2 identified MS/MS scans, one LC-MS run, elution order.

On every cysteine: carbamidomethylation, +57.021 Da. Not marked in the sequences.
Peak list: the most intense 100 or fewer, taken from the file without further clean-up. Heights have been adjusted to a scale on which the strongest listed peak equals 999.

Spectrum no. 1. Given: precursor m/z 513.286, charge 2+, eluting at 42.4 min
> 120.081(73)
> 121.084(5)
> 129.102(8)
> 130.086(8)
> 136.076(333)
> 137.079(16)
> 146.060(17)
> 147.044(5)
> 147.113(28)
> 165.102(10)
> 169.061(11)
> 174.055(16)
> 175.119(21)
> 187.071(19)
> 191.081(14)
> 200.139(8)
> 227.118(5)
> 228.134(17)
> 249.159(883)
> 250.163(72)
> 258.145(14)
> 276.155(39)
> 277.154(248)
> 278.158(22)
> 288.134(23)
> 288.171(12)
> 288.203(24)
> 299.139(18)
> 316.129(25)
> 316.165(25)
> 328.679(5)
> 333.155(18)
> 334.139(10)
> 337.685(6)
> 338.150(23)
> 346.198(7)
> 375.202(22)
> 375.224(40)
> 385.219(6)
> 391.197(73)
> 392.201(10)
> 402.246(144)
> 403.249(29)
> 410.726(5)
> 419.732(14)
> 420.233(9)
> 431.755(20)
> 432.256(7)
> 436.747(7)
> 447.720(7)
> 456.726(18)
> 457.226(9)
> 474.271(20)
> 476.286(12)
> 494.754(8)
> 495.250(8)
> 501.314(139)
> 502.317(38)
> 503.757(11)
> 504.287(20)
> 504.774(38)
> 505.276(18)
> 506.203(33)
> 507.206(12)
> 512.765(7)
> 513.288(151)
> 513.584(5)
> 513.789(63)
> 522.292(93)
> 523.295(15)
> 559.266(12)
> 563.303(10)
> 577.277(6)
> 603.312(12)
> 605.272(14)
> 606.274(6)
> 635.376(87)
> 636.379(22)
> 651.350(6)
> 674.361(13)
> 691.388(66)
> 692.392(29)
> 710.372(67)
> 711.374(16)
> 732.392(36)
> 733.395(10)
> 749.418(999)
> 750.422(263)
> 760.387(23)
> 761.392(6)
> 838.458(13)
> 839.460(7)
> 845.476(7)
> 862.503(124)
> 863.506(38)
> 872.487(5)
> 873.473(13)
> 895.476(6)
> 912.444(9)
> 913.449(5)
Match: YINLFVEK
Posterior probability: 0.99
Mods: none; Cleavages seen: 7 of 7; Residues the ladder does not order: none
Matched peaks:
  147.113 y1+
  276.155 y2+
  375.224 y3+
  522.292 y4+
  635.376 y5+
  749.418 y6+
  862.503 y7+
  431.755 y7++
  277.154 b2+
  391.197 b3+
  651.350 b5+
  129.102 y1-H2O+
  130.086 y1-NH3+
  258.145 y2-H2O+
  732.392 y6-NH3+
  845.476 y7-NH3+
  249.159 a2+
  504.774 precursor-NH3++
  513.288 precursor++
  200.139 int IN-CO
  228.134 int IN
  375.202 int NLF
  474.271 int NLFV
  120.081 immonium F
  136.076 immonium Y
  121.084 immonium F isotope
  137.079 immonium Y isotope
  250.163 a2+ isotope
  278.158 b2+ isotope
  392.201 b3+ isotope
  432.256 y7++ isotope
  505.276 precursor-NH3++ isotope
  513.789 precursor++ isotope
  523.295 y4+ isotope
  636.379 y5+ isotope
  733.395 y6-NH3+ isotope
  750.422 y6+ isotope
  863.506 y7+ isotope

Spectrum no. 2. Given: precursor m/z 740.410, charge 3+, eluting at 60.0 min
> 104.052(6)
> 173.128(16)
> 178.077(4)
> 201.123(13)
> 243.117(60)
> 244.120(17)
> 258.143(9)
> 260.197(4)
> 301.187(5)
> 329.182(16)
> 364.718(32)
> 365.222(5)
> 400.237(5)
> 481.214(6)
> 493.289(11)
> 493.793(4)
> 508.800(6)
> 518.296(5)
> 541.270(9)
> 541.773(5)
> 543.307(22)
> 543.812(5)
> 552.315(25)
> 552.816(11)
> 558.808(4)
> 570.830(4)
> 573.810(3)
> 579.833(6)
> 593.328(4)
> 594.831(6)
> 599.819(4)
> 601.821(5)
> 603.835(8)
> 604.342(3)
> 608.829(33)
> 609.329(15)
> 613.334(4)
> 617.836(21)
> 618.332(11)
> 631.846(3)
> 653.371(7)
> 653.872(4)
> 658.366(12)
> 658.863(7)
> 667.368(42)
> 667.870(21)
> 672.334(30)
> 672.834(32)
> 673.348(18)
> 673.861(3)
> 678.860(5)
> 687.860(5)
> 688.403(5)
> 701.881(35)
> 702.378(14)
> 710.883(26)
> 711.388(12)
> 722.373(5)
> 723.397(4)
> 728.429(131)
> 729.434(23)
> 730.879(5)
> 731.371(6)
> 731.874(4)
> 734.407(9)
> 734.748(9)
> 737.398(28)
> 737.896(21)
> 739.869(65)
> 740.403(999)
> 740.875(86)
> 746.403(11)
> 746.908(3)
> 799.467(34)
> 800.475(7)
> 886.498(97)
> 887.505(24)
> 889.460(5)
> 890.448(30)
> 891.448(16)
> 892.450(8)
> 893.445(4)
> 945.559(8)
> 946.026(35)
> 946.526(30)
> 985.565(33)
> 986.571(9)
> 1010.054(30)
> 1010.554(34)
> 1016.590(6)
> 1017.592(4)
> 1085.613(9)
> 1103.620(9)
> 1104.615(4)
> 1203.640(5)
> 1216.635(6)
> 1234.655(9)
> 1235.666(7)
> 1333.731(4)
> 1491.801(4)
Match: SLGAPVLHAVASMVSAPLETLR
Posterior probability: 0.99
Mods: none; Cleavages seen: 11 of 21; Residues the ladder does not order: S1-L2, P5-V10, P17-L18, E19-R22
Matched peaks:
  518.296 y4+
  728.429 y6+
  364.718 y6++
  799.467 y7+
  400.237 y7++
  886.498 y8+
  985.565 y9+
  493.289 y9++
  558.808 y10++
  1203.640 y11+
  946.026 y18++
  1010.054 y20++
  201.123 b2+
  258.143 b3+
  329.182 b4+
  945.559 b10+
  1016.590 b11+
  508.800 b11++
  1103.620 b12+
  552.315 b12++
  1234.655 b13+
  617.836 b13++
  1333.731 b14+
  667.368 b14++
  710.883 b15++
  1491.801 b16+
  746.403 b16++
  678.860 y13-NH3++
  1085.613 b12-H2O+
  543.307 b12-H2O++
  608.829 b13-H2O++
  658.366 b14-H2O++
  701.881 b15-H2O++
  737.398 b16-H2O++
  173.128 a2+
  301.187 a4+
  734.407 precursor-H2O+++
  104.052 immonium M
  365.222 y6++ isotope
  493.793 y9++ isotope
  543.812 b12-H2O++ isotope
  552.816 b12++ isotope
  609.329 b13-H2O++ isotope
  618.332 b13++ isotope
  658.863 b14-H2O++ isotope
  667.870 b14++ isotope
  702.378 b15-H2O++ isotope
  711.388 b15++ isotope
  729.434 y6+ isotope
  737.896 b16-H2O++ isotope
  746.908 b16++ isotope
  800.475 y7+ isotope
  887.505 y8+ isotope
  946.526 y18++ isotope
  986.571 y9+ isotope
  1010.554 y20++ isotope
  1017.592 b11+ isotope
  1104.615 b12+ isotope
  1235.666 b13+ isotope

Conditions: Experimental condition: run type: standard. Dissociation method: HCD. The sample consists of synthetic peptides.